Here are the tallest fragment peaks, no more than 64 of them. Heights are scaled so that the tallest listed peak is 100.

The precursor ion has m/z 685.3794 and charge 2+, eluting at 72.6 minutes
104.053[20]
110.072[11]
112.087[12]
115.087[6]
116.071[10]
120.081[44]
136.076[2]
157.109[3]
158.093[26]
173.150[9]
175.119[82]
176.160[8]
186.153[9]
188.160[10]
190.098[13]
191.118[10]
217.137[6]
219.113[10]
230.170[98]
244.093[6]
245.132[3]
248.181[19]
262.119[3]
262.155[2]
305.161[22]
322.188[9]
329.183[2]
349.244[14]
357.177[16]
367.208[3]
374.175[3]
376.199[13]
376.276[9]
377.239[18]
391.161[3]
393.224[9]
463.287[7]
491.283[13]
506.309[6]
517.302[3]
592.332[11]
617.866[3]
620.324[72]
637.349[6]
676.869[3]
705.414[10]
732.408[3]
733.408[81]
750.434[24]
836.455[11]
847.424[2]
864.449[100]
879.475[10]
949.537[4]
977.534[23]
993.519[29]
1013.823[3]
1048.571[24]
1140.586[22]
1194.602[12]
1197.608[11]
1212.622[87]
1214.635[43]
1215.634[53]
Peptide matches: {"[TMT6plex]-FNELMIAFR": "very strong, 99%"}
Modified residues: a TMT 6/10/11-plex tag on the N-terminus | Molecular formula: C61[13C]4H101N14[15N]O15S | Calculated monoisotopic mass: 1368.7427 Da | Intensity explained: 71% | Backbone bonds with an ion: 8 of 8 | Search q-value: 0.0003 | Protein: NADPH-dependent 3-demethoxyubiquinone 3-hydroxylase, mitochondrial (Coq7, P97478) | Protein positions: 97-105 | Protein's organism: Mus musculus | Observed mass: 1368.744 Da | Residues the ladder does not order: none
Interpreted peaks: [(864.45, "b5"), (230.17, "intact tag"), (175.12, "y1"), (733.41, "b4"), (620.32, "b3"), (120.08, "Imm-F"), (993.52, "y8"), (158.09, "y1-NH3"), (1048.57, "b7"), (750.43, "y6"), (977.53, "b6"), (305.16, "y2-NH3"), (104.05, "Imm-M"), (377.24, "b1"), (357.18, "int. NEL"), (349.24, "a1"), (376.20, "y3-NH3"), (491.28, "b2"), (112.09, "Imm-R-NH3"), (836.46, "a5"), (592.33, "a3"), (191.12, "int. AF-CO"), (879.48, "y7"), (219.11, "int. AF"), (705.41, "a4"), (322.19, "y2"), (393.22, "y3"), (463.29, "a2"), (637.35, "y5"), (506.31, "y4"), (217.14, "int. LM-CO"), (244.09, "int. NE"), (949.54, "a6"), (245.13, "int. LM"), (676.87, "prec-NH3++"), (367.21, "y6-NH3++"), (157.11, "y1-H2O"), (374.18, "int. ELM"), (847.42, "b5-NH3")]

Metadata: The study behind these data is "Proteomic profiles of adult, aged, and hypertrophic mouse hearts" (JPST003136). Sample species: Mus musculus. Digestion enzyme: trypsin. The fragmentation method was HCD, and the measurements were made on Q Exactive.